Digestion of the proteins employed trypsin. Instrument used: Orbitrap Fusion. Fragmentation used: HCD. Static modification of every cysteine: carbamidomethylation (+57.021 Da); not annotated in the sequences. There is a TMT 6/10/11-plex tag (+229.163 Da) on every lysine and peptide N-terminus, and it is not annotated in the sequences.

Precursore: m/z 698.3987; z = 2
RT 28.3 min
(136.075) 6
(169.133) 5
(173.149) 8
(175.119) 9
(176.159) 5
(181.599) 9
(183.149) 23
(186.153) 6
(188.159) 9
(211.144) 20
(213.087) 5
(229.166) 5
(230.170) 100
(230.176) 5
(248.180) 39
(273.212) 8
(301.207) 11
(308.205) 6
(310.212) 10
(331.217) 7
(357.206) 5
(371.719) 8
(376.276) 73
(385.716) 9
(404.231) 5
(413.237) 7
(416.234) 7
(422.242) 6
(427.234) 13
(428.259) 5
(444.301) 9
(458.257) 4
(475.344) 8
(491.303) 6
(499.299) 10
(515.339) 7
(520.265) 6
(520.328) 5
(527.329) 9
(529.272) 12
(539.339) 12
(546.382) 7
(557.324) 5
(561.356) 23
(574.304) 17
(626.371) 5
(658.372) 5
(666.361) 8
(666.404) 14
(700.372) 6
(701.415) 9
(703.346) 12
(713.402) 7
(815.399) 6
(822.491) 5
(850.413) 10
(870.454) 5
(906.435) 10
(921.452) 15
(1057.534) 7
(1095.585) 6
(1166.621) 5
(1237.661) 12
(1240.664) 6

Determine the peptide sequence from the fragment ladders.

The precursor has m/z 698.3987 and charge 2+, which gives a neutral mass of 1394.783 Da.

We read the y series from the C-terminus, starting from water plus a proton (19.018):
y1 376.276: +357.258 = K(+229.16)
y2 475.344: +99.068 = V
y3 546.382: +71.038 = A
y5 822.491: +276.109 = a mass that would fit E + F
y 1095.585: +273.094 = a mass that would fit S + W
Subtract the last y ion from the whole peptide (MH+): 300.21 = A with the terminal +229.16

With a proton (1.007) as the starting point, the b ladder from the N-terminus reads:
b1 301.207: +300.200 = A with the terminal +229.16
b 574.304: +273.097 = a mass that would fit C(+57.02) + L/I, or S + W
b 703.346: +129.042 = E
b 850.413: +147.067 = F
b 921.452: +71.039 = A
MH+ - H2O - last b ion: 456.33 = a mass that would fit K(+229.16) + V

Putting the steps together: A[gap 273.097]EFAVK. This is not a full sequence.

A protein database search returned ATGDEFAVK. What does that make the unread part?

273.097 = TGD (calculated 273.096)
The peptide's calculated mass is 1394.781 Da.

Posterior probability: 0.99
Fragment ions: 376.28 = y1 | 475.34 = y2 | 546.38 = y3 | 822.49 = y5 | 1095.59 = y8 | 301.21 = b1 | 574.30 = b4 | 703.35 = b5 | 850.41 = b6 | 921.45 = b7 | 273.21 = a1 | 230.17 = whole tag